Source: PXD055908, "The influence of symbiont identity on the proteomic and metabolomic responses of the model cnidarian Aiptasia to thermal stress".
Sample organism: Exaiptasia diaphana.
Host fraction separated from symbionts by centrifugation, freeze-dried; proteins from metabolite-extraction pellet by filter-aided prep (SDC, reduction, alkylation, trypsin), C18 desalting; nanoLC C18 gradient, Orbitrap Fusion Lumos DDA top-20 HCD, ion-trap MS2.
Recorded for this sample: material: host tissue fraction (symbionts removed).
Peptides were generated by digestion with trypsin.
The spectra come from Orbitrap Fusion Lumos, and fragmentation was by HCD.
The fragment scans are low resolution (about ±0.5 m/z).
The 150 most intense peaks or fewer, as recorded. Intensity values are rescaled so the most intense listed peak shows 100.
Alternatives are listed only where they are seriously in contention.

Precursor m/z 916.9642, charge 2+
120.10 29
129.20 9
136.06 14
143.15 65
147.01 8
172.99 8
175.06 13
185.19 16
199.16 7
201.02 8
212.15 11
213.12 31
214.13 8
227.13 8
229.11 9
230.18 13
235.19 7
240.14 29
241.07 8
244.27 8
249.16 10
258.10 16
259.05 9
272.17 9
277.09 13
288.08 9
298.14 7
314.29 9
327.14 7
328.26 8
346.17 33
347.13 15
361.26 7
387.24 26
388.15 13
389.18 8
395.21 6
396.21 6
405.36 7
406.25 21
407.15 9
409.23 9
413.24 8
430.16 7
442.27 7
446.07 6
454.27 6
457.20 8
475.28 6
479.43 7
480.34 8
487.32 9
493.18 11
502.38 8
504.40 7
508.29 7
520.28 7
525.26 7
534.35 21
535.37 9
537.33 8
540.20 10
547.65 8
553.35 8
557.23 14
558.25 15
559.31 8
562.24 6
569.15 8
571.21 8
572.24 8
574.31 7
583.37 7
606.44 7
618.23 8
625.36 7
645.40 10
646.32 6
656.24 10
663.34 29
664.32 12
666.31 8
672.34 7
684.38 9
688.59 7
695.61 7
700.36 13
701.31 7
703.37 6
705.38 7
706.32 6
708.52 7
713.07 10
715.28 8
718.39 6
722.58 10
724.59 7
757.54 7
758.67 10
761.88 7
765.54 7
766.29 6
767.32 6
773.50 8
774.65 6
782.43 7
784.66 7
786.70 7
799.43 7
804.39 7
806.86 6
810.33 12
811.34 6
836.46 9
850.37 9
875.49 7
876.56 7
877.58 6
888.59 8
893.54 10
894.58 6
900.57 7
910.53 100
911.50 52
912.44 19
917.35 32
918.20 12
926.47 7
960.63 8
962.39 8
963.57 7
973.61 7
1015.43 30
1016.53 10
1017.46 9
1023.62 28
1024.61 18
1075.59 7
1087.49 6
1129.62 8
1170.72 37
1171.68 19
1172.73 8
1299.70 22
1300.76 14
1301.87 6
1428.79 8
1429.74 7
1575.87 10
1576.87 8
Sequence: [Carbamidomethyl]-ISFEEFLPIYQSFR
Estimated confidence: 70%
Precursor neutral mass: 1831.914 Da
Peak assignments: 910.53 is y(7) | 143.15 is a(1) | 911.50 is y(7) isotope | 1170.72 is y(9) | 120.10 is immonium F | 240.14 is b(2)-H2O | 663.34 is b(5) | 1023.62 is y(8) | 387.24 is b(3)-H2O | 1299.70 is y(10) | 534.35 is b(4) | 1171.68 is y(9) isotope | 1024.61 is y(8) isotope | 258.10 is b(2) | 136.06 is immonium Y | 1300.76 is y(10) isotope | 700.36 is y(5) | 175.06 is y(1) | 230.18 is a(2) | 664.32 is b(5) isotope | 810.33 is b(6) | 893.54 is y(7)-NH3 | 1575.87 is y(12) | 645.40 is b(5)-H2O | 409.23 is y(3) | 535.37 is b(4) isotope | 1576.87 is y(12) isotope | 537.33 is y(4) | 1428.79 is y(11) | 520.28 is y(4)-NH3 | 782.43 is a(6) | 405.36 is b(3) | 701.31 is y(5) isotope | 1429.74 is y(11) isotope | 811.34 is b(6) isotope | 894.58 is y(7)-NH3 isotope